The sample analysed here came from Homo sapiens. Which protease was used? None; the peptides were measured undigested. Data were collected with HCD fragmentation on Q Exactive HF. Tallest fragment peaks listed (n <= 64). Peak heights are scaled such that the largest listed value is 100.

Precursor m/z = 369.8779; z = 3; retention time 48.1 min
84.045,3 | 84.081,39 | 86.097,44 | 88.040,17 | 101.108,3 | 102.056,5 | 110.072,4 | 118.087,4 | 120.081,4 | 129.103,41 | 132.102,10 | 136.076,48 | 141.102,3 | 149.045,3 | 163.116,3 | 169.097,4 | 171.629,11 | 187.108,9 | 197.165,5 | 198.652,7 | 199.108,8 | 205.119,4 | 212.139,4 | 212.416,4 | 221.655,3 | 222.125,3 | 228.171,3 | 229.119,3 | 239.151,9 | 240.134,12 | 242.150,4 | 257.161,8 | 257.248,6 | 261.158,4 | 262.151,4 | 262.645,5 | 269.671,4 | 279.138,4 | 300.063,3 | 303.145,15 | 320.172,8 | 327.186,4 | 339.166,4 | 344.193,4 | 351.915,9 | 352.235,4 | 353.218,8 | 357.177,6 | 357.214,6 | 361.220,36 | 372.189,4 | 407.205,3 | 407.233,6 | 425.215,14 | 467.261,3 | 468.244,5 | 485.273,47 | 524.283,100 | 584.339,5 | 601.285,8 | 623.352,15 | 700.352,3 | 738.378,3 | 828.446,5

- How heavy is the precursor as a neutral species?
  1106.612 Da. Working: subtract the proton mass 1.00728 from the m/z, then multiply by 3.

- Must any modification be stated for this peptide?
  No, none to report.

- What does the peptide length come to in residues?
  Residues: 9.

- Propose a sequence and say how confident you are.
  {"KQIDVYRSV": 0.99}

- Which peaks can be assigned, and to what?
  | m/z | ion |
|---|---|
| 84.045 | imm Q-NH3 |
| 84.081 | imm K-NH3 |
| 86.097 | imm L/I |
| 88.040 | imm D |
| 101.108 | a1 |
| 118.087 | y1 |
| 120.081 | b2-H2O²⁺ |
| 136.076 | imm Y |
| 187.108 | y2-H2O |
| 205.119 | y2 |
| 229.119 | internal-ID |
| 239.151 | b2-H2O |
| 240.134 | b2-NH3 |
| 242.150 | internal-QI |
| 257.161 | b2 |
| 262.645 | y4²⁺ |
| 320.172 | internal-YR |
| 344.193 | y3-NH3 |
| 352.235 | b3-H2O |
| 353.218 | b3-NH3 |
| 357.177 | internal-QID |
| 361.220 | y3 |
| 407.205 | internal-YRS |
| 467.261 | b4-H2O |
| 468.244 | b4-NH3 |
| 485.273 | b4 |
| 524.283 | y4 |
| 584.339 | b5 |
| 623.352 | y5 |
| 738.378 | y6 |

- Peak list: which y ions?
  y1, y2, y3, y4, y5 and y6.

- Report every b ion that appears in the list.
  b2, b4 and b5.

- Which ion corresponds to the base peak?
  m/z 524.283 is y4: the last 4 residues (YRSV), charge 1+.